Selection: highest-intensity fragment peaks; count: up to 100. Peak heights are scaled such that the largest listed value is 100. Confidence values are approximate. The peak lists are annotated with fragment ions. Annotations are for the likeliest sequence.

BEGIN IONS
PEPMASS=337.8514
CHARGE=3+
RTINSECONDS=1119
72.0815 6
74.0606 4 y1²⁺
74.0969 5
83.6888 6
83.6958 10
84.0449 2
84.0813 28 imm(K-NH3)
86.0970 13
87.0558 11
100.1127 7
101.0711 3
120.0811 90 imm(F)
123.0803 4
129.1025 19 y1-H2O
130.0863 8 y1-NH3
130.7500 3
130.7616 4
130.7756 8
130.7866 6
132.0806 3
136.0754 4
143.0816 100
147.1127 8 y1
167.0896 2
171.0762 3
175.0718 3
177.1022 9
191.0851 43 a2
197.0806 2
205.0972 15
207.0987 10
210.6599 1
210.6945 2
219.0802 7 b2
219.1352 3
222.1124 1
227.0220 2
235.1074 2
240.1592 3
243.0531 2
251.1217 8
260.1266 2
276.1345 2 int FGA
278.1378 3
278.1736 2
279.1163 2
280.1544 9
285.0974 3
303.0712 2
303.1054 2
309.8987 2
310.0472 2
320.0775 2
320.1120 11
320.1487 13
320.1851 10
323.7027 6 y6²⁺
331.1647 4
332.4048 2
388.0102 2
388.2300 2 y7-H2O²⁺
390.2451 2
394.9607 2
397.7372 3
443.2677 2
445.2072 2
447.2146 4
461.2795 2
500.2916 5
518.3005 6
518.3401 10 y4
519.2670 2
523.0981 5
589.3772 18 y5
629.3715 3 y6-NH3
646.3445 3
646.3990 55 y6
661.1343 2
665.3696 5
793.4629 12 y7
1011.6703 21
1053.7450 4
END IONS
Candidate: SMFGASRKK 0.99
Mods: none | Chemical formula: C43H74N14O12S | Mass error: -0.8 ppm | Share of listed intensity explained: 44% | Protein match: CCR4-NOT transcription complex subunit 2 (CNOT2, Q9NZN8) | Protein positions: 20-28 | Order not shown by the fragments: S1-M2, S6-K8

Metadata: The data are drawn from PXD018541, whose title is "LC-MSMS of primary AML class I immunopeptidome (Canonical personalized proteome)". Organism: Homo sapiens. The study sought tumor-specific antigens for an anti-leukemia vaccine by deep profiling of MHC class I-presented peptides from primary acute myeloid leukemia samples of 19 patients. Immunopeptidomes were searched against personalized canonical proteomes derived from each patient's RNA sequencing. One patient sample was expanded as a xenograft tumor in immunodeficient mice. Digestion enzyme: none used. Measurements were performed with Q Exactive HF as the instrument.